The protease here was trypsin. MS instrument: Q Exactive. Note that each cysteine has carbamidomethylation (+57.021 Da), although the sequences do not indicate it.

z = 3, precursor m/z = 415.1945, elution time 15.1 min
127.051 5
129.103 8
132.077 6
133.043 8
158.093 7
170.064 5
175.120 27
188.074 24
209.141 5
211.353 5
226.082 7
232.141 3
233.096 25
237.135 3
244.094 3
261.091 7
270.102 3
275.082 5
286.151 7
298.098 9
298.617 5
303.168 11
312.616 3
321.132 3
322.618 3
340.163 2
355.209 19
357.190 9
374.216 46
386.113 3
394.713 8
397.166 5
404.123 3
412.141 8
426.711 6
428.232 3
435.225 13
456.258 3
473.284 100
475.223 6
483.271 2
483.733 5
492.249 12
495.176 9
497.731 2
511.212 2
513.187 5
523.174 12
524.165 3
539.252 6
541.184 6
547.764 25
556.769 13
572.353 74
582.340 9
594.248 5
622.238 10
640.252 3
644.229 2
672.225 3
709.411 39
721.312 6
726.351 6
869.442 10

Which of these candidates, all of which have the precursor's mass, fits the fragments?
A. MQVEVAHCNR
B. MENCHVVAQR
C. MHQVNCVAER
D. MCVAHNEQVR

Result: B, MENCHVVAQR. Series b and y, matched ions: 2 for A, 12 for B, 3 for C and 2 for D.

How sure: 0.99
Fragment annotation: 175.120 y(1) | 374.216 y(3) | 473.284 y(4) | 572.353 y(5) | 709.411 y(6) | 355.209 y(6)++ | 869.442 y(7) | 435.225 y(7)++ | 492.249 y(8)++ | 556.769 y(9)++ | 261.091 b(2) | 672.225 b(5) | 158.093 y(1)-NH3 | 286.151 y(2)-NH3 | 357.190 y(3)-NH3 | 456.258 y(4)-NH3 | 426.711 y(7)-NH3++ | 483.733 y(8)-NH3++ | 547.764 y(9)-H2O++ | 233.096 a(2) | 644.229 a(5) | 209.141 internal HV-CO | 226.082 internal EN-H2O | 237.135 internal HV | 244.094 internal EN | 270.102 internal CH-CO | 275.082 internal NC | 298.098 internal CH | 386.113 internal ENC-H2O | 397.166 internal CHV | 404.123 internal ENC | 412.141 internal NCH | 511.212 internal NCHV | 541.184 internal ENCH | 133.043 imm(C(cam))